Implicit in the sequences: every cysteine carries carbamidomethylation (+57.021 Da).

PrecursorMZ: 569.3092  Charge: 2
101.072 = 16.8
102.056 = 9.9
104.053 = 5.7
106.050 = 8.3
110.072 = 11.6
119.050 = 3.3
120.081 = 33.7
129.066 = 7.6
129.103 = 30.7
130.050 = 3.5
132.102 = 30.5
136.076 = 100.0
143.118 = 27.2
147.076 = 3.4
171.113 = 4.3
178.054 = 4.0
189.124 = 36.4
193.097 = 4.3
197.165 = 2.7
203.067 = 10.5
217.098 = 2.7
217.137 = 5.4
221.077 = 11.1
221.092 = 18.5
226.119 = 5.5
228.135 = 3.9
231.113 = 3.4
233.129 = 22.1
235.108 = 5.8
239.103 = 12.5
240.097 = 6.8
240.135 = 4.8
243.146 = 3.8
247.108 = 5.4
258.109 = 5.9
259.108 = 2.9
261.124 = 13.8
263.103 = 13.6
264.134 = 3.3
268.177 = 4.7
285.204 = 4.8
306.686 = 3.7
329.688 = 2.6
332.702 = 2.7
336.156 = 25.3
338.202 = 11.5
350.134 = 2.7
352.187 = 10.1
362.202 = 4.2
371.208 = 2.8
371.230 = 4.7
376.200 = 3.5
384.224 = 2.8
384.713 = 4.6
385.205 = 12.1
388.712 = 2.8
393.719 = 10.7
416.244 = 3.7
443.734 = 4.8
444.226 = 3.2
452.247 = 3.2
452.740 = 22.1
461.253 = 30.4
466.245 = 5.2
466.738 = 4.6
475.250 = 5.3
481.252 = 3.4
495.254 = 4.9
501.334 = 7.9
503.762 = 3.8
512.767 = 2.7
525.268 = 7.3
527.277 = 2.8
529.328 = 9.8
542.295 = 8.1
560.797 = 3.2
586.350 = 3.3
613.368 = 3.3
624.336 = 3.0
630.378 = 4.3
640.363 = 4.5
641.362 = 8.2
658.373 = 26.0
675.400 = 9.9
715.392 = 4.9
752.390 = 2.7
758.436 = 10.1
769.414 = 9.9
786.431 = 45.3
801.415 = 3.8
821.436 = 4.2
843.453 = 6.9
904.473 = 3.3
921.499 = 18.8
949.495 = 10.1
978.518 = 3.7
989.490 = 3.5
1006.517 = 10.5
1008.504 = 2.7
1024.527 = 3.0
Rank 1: KRMIEQYGL
Certainty: high, 99%
Formula: C50H84N14O14S
Share of listed intensity explained: 45%
Cleavages seen: 7 of 8
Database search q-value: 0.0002
Ion assignments:
101.072 → imm(Q)
102.056 → imm(E)
104.053 → imm(M)
132.102 → y1
136.076 → imm(Y)
171.113 → y2-H2O
189.124 → y2
268.177 → b2-NH3
285.204 → b2
329.688 → b5²⁺
352.187 → y3
384.713 → b6-H2O²⁺
385.205 → b6-NH3²⁺
393.719 → b6²⁺
416.244 → b3
466.245 → b7-H2O²⁺
466.738 → b7-NH3²⁺
475.250 → b7²⁺
501.334 → a4
503.762 → b8²⁺
529.328 → b4
560.797 → p-NH3²⁺
630.378 → a5
640.363 → b5-H2O
658.373 → b5
758.436 → a6
786.431 → b6
921.499 → a7
949.495 → b7
978.518 → a8
989.490 → b8-NH3
1006.517 → b8

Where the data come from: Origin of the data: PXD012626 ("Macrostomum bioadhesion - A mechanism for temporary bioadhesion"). Sample source (organism): Macrostomum lignano. Experimental condition: strain: DV1; material: tail tissue; extract: deglycosylated. The digesting enzyme was Lys-N. Precursors were fragmented using HCD; instrument: Q Exactive.